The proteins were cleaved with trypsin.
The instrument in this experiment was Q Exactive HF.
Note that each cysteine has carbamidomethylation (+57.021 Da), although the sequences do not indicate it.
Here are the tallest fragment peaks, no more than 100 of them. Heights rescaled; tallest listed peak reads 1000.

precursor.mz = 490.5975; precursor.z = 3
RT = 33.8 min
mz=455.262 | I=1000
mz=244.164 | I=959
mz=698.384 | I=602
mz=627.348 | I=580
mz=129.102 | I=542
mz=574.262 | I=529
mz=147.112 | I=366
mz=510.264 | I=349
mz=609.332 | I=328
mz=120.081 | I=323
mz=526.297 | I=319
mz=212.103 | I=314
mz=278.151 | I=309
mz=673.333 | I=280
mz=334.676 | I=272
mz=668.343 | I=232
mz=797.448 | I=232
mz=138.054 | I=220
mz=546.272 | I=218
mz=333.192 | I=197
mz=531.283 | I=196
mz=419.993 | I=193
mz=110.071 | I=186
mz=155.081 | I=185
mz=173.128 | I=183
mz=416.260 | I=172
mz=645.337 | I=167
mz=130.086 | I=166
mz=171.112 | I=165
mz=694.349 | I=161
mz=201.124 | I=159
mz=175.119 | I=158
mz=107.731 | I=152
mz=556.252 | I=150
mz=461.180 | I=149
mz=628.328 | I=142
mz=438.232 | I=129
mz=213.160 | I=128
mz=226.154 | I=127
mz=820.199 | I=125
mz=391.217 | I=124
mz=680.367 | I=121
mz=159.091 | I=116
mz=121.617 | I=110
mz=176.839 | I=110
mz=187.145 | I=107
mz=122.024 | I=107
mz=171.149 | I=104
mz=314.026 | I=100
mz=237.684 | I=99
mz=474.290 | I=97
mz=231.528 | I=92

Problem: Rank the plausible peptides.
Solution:
#1 AM[Oxidation]GGAGLVVATAPNPK	99%

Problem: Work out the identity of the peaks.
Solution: [(129.102, "y1-H2O+"), (130.086, "y1-NH3+"), (147.112, "y1+"), (155.081, "b2-CH4SO+"), (171.112, "int GL"), (212.103, "b3-CH4SO+"), (213.160, "int LV"), (226.154, "y2-H2O+"), (244.164, "y2+"), (438.232, "y4-NH3+"), (455.262, "y4+"), (461.180, "b6+"), (510.264, "b7-CH4SO+"), (526.297, "y5+"), (546.272, "a7+"), (556.252, "b7-H2O+"), (574.262, "b7+"), (609.332, "y6-H2O+"), (627.348, "y6+"), (645.337, "a8+"), (673.333, "b8+"), (680.367, "y7-H2O+"), (698.384, "y7+"), (797.448, "y8+")]

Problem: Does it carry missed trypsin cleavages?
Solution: None.

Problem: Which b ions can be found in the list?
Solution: b6, b7 and b8.